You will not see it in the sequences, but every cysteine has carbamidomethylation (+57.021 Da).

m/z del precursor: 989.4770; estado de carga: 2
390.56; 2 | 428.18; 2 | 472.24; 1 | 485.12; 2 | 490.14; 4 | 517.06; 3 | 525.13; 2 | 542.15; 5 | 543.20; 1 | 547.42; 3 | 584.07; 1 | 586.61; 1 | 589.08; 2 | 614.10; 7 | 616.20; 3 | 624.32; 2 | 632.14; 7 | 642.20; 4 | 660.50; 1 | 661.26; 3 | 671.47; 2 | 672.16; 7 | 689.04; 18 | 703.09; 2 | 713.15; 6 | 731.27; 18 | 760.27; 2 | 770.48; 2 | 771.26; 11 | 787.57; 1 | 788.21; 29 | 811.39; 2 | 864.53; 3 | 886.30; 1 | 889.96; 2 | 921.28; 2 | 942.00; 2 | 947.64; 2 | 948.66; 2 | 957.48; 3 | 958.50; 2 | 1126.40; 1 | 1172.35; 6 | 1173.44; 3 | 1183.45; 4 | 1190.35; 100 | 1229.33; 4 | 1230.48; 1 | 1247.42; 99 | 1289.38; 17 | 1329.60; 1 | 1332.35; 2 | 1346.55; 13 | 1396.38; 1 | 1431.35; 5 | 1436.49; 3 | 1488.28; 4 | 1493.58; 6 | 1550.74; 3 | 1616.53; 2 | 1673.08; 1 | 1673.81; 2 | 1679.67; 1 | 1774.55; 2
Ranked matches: unassigned
Precursor neutral mass: 1976.939 Da

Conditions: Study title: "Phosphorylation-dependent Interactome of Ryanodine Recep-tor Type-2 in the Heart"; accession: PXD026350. This one is from Mus musculus. Experimental condition: material: heart ventricle lysate. The digest was prepared with trypsin. The spectra come from LTQ Orbitrap Discovery, and fragmentation was by CID. MS2 resolution: low (0.5 m/z tolerance).